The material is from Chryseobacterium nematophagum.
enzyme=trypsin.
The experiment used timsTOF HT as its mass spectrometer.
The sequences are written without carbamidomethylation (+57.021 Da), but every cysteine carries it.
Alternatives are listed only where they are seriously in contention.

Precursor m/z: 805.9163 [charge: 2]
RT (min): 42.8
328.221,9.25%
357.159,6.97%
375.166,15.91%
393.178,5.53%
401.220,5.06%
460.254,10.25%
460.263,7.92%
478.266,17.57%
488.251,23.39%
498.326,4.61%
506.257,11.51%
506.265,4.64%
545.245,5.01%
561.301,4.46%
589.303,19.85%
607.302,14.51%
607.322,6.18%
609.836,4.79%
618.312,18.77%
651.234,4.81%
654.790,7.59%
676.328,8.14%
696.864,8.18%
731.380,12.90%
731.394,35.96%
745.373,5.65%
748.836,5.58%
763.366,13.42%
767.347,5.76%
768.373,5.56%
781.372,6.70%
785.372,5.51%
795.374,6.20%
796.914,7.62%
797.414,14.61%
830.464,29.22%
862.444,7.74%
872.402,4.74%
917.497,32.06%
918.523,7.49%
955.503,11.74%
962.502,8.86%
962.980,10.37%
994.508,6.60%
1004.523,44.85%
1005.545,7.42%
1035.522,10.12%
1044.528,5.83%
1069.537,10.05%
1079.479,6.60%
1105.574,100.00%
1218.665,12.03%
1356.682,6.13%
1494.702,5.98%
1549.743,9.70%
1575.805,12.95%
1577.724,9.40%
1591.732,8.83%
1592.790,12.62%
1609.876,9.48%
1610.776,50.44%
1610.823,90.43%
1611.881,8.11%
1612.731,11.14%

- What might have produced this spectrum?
  1) FASSITSSVIDDAVAK (almost certain)

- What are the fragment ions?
  618.31 y6, 731.39 y7, 830.46 y8, 917.50 y9, 1004.52 y10, 1105.57 y11, 1218.67 y12, 609.84 y12 2+, 696.86 y14 2+, 393.18 b4, 506.26 b5, 607.30 b6, 781.37 b8, 375.17 b4-H2O, 488.25 b5-H2O, 589.30 b6-H2O, 676.33 b7-H2O, 763.37 b8-H2O, 478.27 a5, 796.91 parent-H2O 2+, 797.41 parent-NH3 2+, 1610.82 parent

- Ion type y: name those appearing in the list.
  y6, y7, y8, y9, y10, y11, y12 and y14.